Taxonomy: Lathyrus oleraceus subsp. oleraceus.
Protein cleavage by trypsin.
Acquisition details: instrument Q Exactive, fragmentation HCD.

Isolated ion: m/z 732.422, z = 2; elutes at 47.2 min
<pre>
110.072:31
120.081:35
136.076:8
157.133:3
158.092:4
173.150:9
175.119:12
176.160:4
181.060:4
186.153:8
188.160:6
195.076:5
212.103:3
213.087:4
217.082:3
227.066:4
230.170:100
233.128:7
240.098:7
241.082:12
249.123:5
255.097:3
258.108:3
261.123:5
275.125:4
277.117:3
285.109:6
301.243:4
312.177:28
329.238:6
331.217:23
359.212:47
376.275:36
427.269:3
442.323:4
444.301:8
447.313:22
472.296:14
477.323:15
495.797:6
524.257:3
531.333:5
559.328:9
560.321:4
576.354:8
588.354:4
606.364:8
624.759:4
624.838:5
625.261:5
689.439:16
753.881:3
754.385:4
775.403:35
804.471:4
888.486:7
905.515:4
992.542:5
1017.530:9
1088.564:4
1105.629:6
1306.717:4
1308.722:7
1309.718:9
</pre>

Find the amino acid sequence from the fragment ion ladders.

With a charge of 2+, the precursor at m/z 732.422 amounts to 1462.829 Da as a neutral molecule.

For the y series, read from the C-terminus and start from water plus a proton (19.018):
y1 376.275: +357.257 = K(+229.16)
y2 447.313: +71.038 = A
y3 576.354: +129.041 = E
y4 689.439: +113.085 = L/I
y5 804.471: +115.032 = D
y6 905.515: +101.044 = T
y7 992.542: +87.027 = S
y8 1105.629: +113.087 = L/I
The gap from the last y ion to the whole peptide (MH+) is 358.21, which corresponds to E with the terminal +229.16

Series: b; read from: N-terminus; start: a proton (1.007):
b1 359.212: +358.205 = E with the terminal +229.16
b2 472.296: +113.084 = L/I
b3 559.328: +87.032 = S
b5 775.403: +216.075 = perhaps C + L/I, or D + T, or E + S (order unknown)
b6 888.486: +113.083 = L/I
b7 1017.530: +129.044 = E
b8 1088.564: +71.034 = A
Remainder from the last b ion to MH+ minus water: 357.26 = K(+229.16)

Matched peptide: [TMT6plex]-ELSTDLEAK[TMT6plex]. Calculated mass: 1462.828 Da. The masses do not tell L from I, so that choice is not read from the ladders.

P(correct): 0.99
Fragment matches:
mz,ion
230.170,intact tag
331.217,a1
359.212,b1
376.275,y1
444.301,a2
447.313,y2
472.296,b2
531.333,a3
559.328,b3
576.354,y3
689.439,y4
775.403,b5
804.471,y5
888.486,b6
905.515,y6
992.542,y7
1017.530,b7
1088.564,b8
1105.629,y8